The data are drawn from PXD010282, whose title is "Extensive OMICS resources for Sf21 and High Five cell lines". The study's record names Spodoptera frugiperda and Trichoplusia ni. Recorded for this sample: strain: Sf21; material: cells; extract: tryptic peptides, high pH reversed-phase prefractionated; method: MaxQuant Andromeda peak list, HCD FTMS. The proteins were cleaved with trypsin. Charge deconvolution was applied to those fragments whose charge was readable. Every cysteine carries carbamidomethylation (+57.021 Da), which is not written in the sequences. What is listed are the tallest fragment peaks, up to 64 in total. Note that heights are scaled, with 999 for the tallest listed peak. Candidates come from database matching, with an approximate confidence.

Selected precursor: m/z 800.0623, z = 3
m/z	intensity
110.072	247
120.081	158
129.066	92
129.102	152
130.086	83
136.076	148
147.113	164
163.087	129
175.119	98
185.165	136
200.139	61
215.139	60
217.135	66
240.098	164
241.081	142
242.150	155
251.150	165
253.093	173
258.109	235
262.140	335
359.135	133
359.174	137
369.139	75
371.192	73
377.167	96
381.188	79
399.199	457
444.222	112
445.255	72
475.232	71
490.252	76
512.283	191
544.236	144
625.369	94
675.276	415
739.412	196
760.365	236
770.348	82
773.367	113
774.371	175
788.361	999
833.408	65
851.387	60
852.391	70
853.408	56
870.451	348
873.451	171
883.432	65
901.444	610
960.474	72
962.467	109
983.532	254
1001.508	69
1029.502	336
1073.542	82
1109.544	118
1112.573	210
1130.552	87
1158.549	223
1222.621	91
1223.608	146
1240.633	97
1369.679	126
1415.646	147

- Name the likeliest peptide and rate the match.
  {"EREEMILQEQELMNLLHDK": 0.99}

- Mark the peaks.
  110.07 = Imm-H, 129.10 = y1-H2O, 130.09 = y1-NH3, 147.11 = y1, 240.10 = int. QE-H2O, 242.15 = int. LQ, 251.15 = int. LH, 253.09 = int. HD, 258.11 = int. QE, 262.14 = y2, 359.17 = int. LMN, 371.19 = int. LQE, 381.19 = y3-H2O, 399.20 = y3, 512.28 = y4, 544.24 = b4, 625.37 = y5, 675.28 = b5, 739.41 = y6, 760.37 = a6, 770.35 = b6-H2O, 788.36 = b6, 870.45 = y7, 873.45 = a7, 883.43 = b7-H2O, 901.44 = b7, 983.53 = y8, 1001.51 = a8, 1029.50 = b8, 1112.57 = y9, 1130.55 = a9, 1158.55 = b9, 1222.62 = y10-H2O, 1223.61 = y10-NH3, 1240.63 = y10, 1369.68 = y11, 1415.65 = b11

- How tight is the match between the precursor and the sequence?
  The calculated value is m/z 800.0629, and the resulting error is -0.7 ppm.

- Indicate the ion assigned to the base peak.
  You are looking at b6 at m/z 788.361, which corresponds to the first 6 residues (EREEMI), charge 1+.

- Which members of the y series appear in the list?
  y1, y2, y3, y4, y5, y6, y7, y8, y9, y10 and y11.

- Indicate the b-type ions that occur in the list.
  b4, b5, b6, b7, b8, b9 and b11.